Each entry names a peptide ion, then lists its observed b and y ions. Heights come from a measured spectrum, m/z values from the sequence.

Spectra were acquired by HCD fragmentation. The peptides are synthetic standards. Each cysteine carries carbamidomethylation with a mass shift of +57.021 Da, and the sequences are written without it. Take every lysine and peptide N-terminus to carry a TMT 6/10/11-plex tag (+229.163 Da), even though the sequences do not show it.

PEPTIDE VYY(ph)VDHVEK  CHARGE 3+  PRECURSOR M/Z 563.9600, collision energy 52
329.239 (100) "b1"
492.302 (86) "b2"
505.318 (54) "y2"
376.276 (41) "y1"
735.332 (38) "b3"
604.387 (24) "y3"
949.427 (16) "b5"
834.400 (5) "b4"
741.446 (3) "y4"

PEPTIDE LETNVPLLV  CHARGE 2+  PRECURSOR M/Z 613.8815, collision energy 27
786.456 (100) "b5"
996.593 (50) "b7"
441.307 (32) "y4"
231.170 (22) "y2"
687.387 (21) "b4"
1109.677 (2) "b8"

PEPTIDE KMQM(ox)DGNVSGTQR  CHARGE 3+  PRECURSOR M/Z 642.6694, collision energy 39
175.119 (100) "y1"
423.767 (75) "b3(2+)"
818.411 (75) "y8"
548.279 (50) "y5"
294.218 (38) "b1(2+)"
359.738 (38) "b2(2+)"
640.331 (38) "b7(2+)"
461.247 (25) "y4"
554.798 (25) "b5(2+)"
647.347 (12) "y6"
933.438 (12) "y9"

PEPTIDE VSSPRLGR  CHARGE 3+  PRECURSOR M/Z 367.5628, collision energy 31
503.303 (100) "b3"
416.271 (76) "b2"
345.224 (75) "y3"
175.119 (74) "y1"
386.725 (44) "y7(2+)"
329.239 (40) "b1"
232.140 (36) "y2"
378.732 (32) "b5(2+)"
299.693 (24) "y5(2+)"
463.785 (24) "b7(2+)"
772.442 (11) "y7"
343.209 (8) "y6(2+)"
173.116 (7) "y3(2+)"
435.274 (5) "b6(2+)"
598.378 (3) "y5"
685.410 (3) "y6"

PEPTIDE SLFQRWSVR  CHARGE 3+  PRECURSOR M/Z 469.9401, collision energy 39
175.119 (100) "y1"
430.286 (76) "b2"
547.299 (47) "y4"
567.817 (41) "b7(2+)"
577.355 (35) "b3"
274.187 (34) "y2"
361.219 (30) "y3"
317.202 (27) "b1"
431.261 (20) "b5(2+)"
617.351 (15) "b8(2+)"
546.309 (8) "y8(2+)"
705.413 (8) "b4"
489.767 (7) "y7(2+)"
416.233 (5) "y6(2+)"
524.300 (5) "b6(2+)"
352.204 (4) "y5(2+)"

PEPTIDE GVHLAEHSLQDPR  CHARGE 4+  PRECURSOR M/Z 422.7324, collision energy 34
272.172 (100) "y2"
386.260 (33) "b2"
175.119 (30) "y1"
523.319 (26) "b3"
262.163 (19) "b3(2+)"
418.745 (15) "b6(2+)"
836.483 (14) "b6"
287.192 (11) "b1"
318.705 (10) "b4(2+)"
354.224 (10) "b5(2+)"
487.274 (8) "b7(2+)"
707.440 (8) "b5"
636.403 (6) "b4"
325.185 (5) "b7(3+)"
530.790 (5) "b8(2+)"
515.257 (4) "y4"
628.341 (2) "y5"
715.373 (2) "y6"
651.362 (1) "b10(2+)"